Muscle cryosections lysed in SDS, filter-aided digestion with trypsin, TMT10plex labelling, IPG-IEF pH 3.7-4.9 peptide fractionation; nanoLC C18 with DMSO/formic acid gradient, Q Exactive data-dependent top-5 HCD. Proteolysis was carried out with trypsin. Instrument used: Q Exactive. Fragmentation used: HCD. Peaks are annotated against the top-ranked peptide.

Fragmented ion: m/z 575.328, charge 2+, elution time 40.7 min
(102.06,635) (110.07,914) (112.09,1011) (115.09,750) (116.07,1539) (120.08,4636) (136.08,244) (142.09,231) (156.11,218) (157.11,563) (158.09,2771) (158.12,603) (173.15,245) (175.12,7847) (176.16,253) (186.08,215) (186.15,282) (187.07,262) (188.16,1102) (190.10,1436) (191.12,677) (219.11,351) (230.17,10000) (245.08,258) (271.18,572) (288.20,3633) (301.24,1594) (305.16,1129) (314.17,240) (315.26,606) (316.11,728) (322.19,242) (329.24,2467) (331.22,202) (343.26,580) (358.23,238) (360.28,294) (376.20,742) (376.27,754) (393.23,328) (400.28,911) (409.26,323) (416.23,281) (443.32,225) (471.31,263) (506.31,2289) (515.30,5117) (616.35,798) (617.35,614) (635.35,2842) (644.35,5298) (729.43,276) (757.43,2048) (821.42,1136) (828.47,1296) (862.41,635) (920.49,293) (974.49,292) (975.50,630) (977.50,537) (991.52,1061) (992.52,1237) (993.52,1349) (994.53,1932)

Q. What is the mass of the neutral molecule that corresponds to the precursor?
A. Take the m/z, subtract 1.00728, multiply what remains by 2, and you get 1148.641 Da.

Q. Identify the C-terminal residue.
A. Arginine, symbol R.

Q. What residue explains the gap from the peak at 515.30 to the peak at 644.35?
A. The two peaks differ by 129.05; this matches glutamate (E), residue mass 129.04.

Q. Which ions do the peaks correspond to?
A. [(175.12, "y1"), (322.19, "y2"), (393.23, "y3"), (506.31, "y4"), (635.35, "y5"), (821.42, "y7"), (329.24, "b1"), (400.28, "b2"), (515.30, "b3"), (644.35, "b4"), (757.43, "b5"), (828.47, "b6"), (157.11, "y1-H2O"), (158.09, "y1-NH3"), (305.16, "y2-NH3"), (376.20, "y3-NH3"), (617.35, "y5-H2O"), (301.24, "a1"), (616.35, "a4"), (729.43, "a5"), (187.07, "internal-AD"), (191.12, "internal-AF-CO"), (219.11, "internal-AF"), (245.08, "internal-DE"), (314.17, "internal-EIA"), (316.11, "internal-ADE"), (102.06, "imm(E)"), (112.09, "imm(R-NH3)"), (120.08, "imm(F)"), (230.17, "tag ion")]

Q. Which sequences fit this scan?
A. (tmt)-VADEIAFR
How sure: very high

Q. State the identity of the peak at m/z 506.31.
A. m/z 506.31 is y4: the last 4 residues (IAFR), charge 1+.